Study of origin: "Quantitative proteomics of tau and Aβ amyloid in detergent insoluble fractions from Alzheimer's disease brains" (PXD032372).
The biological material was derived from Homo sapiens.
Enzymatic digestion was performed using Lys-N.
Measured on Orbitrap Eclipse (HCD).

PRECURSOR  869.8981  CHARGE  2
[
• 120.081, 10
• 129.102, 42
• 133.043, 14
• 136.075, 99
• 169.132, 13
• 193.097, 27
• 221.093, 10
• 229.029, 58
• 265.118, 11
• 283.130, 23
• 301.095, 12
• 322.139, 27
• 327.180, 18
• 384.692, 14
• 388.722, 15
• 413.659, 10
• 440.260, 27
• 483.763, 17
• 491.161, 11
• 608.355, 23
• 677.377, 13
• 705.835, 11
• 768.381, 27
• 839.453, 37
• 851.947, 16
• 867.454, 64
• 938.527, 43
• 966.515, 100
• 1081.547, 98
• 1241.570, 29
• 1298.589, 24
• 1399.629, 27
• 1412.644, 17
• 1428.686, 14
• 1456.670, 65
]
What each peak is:
283.130 → y2 +YT
1412.644 → y13
327.180 → b3 +(ac)-AGR
440.260 → b4 +L
608.355 → b6 +PA
768.381 → b7 +C(cam)
867.454 → b8 +V
966.515 → b9 +V
483.763 → b9(2+)
1081.547 → b10 +D
1241.570 → b11 +C(cam)
1298.589 → b12 +G
1399.629 → b13 +T
1456.670 → b14 +G
265.118 → y2-H2O
322.139 → y3-H2O
839.453 → a8
938.527 → a9
193.097 → internal GY-CO
221.093 → internal GY
133.043 → imm C(cam)
136.075 → imm Y
Peptide: (ac)-AGRLPAC(cam)VVDC(cam)GTGYT
Confidence: 99%
Modified residues: acetylation on the N-terminus, carbamidomethylation on C7 and carbamidomethylation on C11
Calculated mass: 1737.7814 Da
Precursor error: +0.1 ppm
Protein: Actin-related protein 3 (ACTR3, P61158)
Organism: Homo sapiens
Precursor neutral mass: 1737.782 Da